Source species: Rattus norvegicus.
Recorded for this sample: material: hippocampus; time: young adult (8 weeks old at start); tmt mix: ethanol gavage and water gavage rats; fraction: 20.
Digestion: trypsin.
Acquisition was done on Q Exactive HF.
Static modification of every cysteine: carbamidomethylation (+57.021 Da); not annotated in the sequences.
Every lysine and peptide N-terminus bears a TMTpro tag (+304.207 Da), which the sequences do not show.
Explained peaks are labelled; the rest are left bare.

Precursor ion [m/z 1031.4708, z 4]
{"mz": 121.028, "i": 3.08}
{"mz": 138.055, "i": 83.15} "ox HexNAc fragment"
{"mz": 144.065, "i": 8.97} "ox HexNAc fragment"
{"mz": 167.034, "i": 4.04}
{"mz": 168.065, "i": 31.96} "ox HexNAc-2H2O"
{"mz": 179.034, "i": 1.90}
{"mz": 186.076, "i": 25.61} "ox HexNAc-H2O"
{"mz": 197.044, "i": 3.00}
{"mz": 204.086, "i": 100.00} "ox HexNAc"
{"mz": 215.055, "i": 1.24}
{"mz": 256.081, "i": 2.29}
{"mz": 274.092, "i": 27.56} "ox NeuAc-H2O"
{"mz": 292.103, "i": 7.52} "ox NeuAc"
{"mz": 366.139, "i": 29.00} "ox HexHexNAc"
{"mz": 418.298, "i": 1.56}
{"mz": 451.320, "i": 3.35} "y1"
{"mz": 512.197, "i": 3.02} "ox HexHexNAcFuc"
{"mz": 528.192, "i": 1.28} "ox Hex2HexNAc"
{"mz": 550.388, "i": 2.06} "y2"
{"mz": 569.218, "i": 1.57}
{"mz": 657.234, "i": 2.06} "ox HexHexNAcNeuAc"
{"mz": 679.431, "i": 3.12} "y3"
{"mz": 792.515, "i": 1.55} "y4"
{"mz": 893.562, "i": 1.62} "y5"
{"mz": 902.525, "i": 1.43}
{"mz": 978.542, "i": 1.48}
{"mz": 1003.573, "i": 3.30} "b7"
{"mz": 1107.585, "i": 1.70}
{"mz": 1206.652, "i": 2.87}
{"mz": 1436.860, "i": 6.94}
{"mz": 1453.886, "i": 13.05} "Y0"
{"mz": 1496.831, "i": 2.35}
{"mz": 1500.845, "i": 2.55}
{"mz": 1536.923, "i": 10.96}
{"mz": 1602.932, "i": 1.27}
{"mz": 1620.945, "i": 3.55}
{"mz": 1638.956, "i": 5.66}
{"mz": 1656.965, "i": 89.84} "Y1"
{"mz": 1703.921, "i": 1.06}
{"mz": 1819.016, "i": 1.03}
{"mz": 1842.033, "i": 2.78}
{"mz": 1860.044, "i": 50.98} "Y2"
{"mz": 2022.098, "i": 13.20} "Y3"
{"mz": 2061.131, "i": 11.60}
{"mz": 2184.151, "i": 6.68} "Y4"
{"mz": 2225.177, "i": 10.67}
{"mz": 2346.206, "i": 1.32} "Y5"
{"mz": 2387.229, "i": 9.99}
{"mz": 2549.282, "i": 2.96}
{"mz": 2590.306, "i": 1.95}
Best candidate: AN[Glycan:HexNAc7Hex5Fuc1NeuAc1]ATIEVK [0.90]
Elemental formula: C155[13C]14H282N20[15N]4O91 | Error: +0.3 ppm | Intensity explained: 83% | Bonds covered: 5 of 7 | From protein: Neuroplastin (Nptn, P97546) | Residues: 227-234 | Taxon: Rattus norvegicus | Precursor neutral mass: 4121.854 Da | Order not fixed by the main ion series: A1-A3